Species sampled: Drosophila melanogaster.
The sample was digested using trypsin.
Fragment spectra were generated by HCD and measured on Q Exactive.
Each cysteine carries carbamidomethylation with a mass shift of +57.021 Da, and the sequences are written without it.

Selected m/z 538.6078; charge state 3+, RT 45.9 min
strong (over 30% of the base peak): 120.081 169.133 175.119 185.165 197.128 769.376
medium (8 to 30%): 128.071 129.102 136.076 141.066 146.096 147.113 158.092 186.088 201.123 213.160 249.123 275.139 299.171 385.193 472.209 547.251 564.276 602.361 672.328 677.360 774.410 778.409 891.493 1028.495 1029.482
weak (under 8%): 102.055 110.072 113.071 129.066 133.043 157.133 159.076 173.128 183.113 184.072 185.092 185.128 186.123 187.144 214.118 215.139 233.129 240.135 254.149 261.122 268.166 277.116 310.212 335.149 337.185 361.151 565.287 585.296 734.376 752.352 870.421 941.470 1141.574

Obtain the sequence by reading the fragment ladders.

The precursor is at m/z 538.6078, its charge is 3+, and its neutral mass is 1612.802 Da.

y ladder, starting at 19.018 for water plus a proton, read from the C-terminus:
y1 175.119: +156.101 = R
y2 335.149: +160.030 = C(+57.02)
y3 472.209: +137.060 = H
y4 585.296: +113.087 = L/I
y5 672.328: +87.032 = S
y6 769.376: +97.048 = P
y7 870.421: +101.045 = T
y8 941.470: +71.049 = A
y9 1028.495: +87.025 = S
y10 1141.574: +113.079 = L/I
MH+ minus the last y ion: 472.23 = an unassigned stretch

Putting the steps together: <472.23>LSATPSLHCR. This is not a full sequence. I and L are not distinguished.

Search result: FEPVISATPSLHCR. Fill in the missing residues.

FEPV weighs 472.232, for the gap of 472.23.
Total: 1612.803 Da calculated, 1612.802 Da from the precursor.

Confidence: high, 99%
Fragment annotation: 120.081 [imm F]; 769.376 [y6]; 175.119 [y1]; 249.123 [a2]; 158.092 [y1-NH3]; 1028.495 [y9]; 385.193 [y6^2]; 672.328 [y5]; 472.209 [y3]; 110.072 [imm H]; 102.055 [imm E]; 941.470 [y8]; 277.116 [b2]; 335.149 [y2]; 1141.574 [y10]; 585.296 [y4]; 310.212 [internal PVI]; 870.421 [y7]; 752.352 [y6-NH3]; 133.043 [imm C(cam)]